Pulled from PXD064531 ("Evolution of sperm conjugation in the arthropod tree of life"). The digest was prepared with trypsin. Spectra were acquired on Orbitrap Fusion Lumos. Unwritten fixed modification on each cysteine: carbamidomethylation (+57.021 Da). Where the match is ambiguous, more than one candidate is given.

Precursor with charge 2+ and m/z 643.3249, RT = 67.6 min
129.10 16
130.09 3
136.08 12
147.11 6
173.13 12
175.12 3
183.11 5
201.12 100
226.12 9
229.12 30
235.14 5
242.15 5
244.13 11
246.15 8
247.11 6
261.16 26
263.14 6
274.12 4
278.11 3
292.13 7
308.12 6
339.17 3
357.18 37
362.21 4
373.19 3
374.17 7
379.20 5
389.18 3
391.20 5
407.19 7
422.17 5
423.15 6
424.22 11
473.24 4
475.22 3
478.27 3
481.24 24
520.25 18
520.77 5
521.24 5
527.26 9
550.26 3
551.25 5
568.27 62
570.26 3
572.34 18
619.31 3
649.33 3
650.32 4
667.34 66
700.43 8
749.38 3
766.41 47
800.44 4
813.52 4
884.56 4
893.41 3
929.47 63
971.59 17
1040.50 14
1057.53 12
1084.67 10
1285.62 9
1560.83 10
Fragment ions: y1 = 147.11, y2 = 261.16, y3 = 424.22, y4 = 481.24, y5 = 568.27, y6 = 667.34, y7 = 766.41, y8 = 929.47, y9 = 1057.53, b2 = 229.12, b3 = 357.18, b5 = 619.31, y1-H2O = 129.10, y1-NH3 = 130.09, y2-NH3 = 244.13, y3-NH3 = 407.19, y5-H2O = 550.26, y5-NH3 = 551.25, y6-H2O = 649.33, y6-NH3 = 650.32, y7-NH3 = 749.38, y9-NH3 = 1040.50, b3-H2O = 339.17, a2 = 201.12, internal YV-CO = 235.14, internal LQ = 242.15, internal YV = 263.14, internal YN = 278.11, internal QY = 292.13, internal SGY = 308.12, internal YVV = 362.21, internal QYV = 391.20, internal SGYN = 422.17, immonium Y = 136.08
Peptide: DLQYVVSGYNK
Confidence: 99%
Mods: none
Formula: C58H88N14O19
Theoretical neutral mass: 1284.6350 Da
Mass error: +0.2 ppm
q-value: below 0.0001
Source protein: PPIase cyclophilin-type domain-containing protein (g.29713, A0A1B6EKL9)
Protein positions: 112-122
Order taken from the database: D1-L2